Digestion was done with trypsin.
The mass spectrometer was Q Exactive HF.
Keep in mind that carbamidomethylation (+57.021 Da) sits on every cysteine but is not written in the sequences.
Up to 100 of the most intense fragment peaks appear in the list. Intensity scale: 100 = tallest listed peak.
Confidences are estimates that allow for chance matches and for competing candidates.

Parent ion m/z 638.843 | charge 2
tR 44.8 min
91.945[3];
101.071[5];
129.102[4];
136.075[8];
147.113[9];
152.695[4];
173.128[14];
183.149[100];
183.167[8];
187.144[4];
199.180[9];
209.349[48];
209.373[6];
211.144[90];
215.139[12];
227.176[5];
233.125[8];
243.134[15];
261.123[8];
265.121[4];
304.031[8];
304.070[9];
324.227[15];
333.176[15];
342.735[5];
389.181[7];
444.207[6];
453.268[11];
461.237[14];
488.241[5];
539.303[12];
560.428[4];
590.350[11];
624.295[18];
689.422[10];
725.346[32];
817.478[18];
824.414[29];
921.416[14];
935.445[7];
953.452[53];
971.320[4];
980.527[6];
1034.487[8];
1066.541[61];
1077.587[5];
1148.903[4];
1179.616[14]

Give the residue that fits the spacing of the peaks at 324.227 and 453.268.
The match is glutamate (E): gap 129.041, residue mass 129.043.

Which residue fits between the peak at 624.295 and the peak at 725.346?
gap=101.051; residue=threonine (T); residue mass=101.048

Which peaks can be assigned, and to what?
101.071 -> imm(Q), 129.102 -> y1-H2O+, 136.075 -> imm(Y), 147.113 -> y1+, 183.149 -> a2+, 199.180 -> internal LI-CO, 211.144 -> b2+, 215.139 -> internal IE-CO, 227.176 -> internal LI, 243.134 -> internal IE, 324.227 -> b3+, 333.176 -> y3+, 444.207 -> y4-NH3+, 453.268 -> b4+, 461.237 -> y4+, 624.295 -> y5+, 725.346 -> y6+, 824.414 -> y7+, 935.445 -> y8-H2O+, 953.452 -> y8+, 1066.541 -> y9+, 1179.616 -> y10+

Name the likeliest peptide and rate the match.
PLIEVTYQGEK
Assignment confidence: 0.99
Other candidates: none

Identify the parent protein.
Heat shock protein HSP70 (HSP70, A0A125YXI9), residues 102 to 112.

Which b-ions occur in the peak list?
b2, b3 and b4.

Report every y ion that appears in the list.
y1, y3, y4, y5, y6, y7, y8, y9 and y10.

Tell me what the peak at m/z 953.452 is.
The peak at m/z 953.452 belongs to y8+, i.e. the last 8 residues (EVTYQGEK), charge 1+.